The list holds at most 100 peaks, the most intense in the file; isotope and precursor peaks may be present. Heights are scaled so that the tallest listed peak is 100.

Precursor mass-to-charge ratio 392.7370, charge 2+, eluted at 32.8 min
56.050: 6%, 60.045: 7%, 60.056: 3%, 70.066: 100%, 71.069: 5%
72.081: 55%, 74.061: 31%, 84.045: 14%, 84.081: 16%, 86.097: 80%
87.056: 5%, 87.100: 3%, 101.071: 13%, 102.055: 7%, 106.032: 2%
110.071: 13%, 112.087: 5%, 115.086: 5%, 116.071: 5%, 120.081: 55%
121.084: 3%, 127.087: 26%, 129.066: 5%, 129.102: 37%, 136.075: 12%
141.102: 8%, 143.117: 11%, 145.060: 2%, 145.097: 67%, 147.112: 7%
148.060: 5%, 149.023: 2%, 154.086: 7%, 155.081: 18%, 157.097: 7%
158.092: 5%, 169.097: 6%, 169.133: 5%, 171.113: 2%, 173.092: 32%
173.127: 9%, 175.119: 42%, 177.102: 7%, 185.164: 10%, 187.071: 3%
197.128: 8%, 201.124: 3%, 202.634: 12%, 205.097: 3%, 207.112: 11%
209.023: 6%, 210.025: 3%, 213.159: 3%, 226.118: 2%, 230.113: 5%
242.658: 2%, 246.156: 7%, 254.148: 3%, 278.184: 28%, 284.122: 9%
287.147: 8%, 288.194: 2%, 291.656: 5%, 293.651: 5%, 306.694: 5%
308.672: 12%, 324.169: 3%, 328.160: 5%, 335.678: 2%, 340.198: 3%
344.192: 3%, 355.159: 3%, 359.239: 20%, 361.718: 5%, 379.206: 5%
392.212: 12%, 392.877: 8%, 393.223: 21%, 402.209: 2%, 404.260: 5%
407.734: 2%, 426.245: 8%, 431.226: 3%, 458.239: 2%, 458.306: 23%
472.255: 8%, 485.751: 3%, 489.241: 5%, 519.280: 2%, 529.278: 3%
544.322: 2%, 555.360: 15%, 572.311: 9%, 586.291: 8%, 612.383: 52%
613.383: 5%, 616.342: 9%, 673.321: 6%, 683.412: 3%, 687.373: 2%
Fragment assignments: immonium P 70.066; immonium L/I 86.097; a2 145.097; immonium V 72.081; y6 612.383; y1 175.119; b2 173.092; a1 74.061; y5++ 278.184; y4 458.306; y3 359.239; b2-H2O 155.081; y5 555.360; AG-CO internal 101.071; VL-CO internal 185.164; PV internal 197.128; y2 246.156; AG internal 129.066; immonium R-NH3 112.087; y6 M+1 613.383; b3 230.113; y6++ 306.694; y1-NH3 158.092; PV-CO internal 169.133; immonium P M+1 71.069; y7 683.412; GPV internal 254.148; immonium L/I M+1 87.100; VL internal 213.159; AGP internal 226.118
Best candidate: TAGPVLAR (secure, 99%)
Molecular formula: C34H61N11O10 | Mass error: -1.1 ppm | Share of listed intensity explained: 56% | Bond coverage: 7 of 7 | From protein: MarR family transcriptional regulator (RAM_22095, A0A9R0U9K6) | Residues: 137-144 | Organism: Amycolatopsis mediterranei | Order taken from the database: none

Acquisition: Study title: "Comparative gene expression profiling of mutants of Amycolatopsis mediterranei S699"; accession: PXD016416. Biological source: Amycolatopsis mediterranei S699. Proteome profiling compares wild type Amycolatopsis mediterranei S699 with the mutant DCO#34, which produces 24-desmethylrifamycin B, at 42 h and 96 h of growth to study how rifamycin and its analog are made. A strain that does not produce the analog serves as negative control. Protein digestion was performed with trypsin. Recorded on Q Exactive.